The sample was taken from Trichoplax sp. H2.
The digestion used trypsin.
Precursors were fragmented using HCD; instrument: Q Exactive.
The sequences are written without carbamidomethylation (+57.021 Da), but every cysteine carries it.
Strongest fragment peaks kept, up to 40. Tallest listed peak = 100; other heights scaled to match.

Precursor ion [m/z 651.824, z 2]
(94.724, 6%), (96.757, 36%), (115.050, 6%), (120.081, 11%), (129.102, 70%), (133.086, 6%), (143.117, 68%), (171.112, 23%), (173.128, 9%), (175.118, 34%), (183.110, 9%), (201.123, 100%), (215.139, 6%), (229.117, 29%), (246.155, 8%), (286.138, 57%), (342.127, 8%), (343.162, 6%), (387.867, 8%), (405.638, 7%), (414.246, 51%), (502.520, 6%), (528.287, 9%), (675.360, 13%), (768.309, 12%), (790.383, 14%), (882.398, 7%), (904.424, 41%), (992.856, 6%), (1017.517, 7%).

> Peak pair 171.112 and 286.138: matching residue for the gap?
Gap of 115.026 observed, consistent with residue mass 115.027 for aspartate (D).

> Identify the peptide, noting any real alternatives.
GIDLNDFNPAAR (prob. 99%)

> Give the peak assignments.
120.081 immonium F
143.117 a2
171.112 b2
175.118 y1
201.123 internal ID-CO
229.117 internal ID
246.155 y2
286.138 b3
343.162 internal DLN
414.246 y4
528.287 y5
675.360 y6
790.383 y7
904.424 y8
1017.517 y9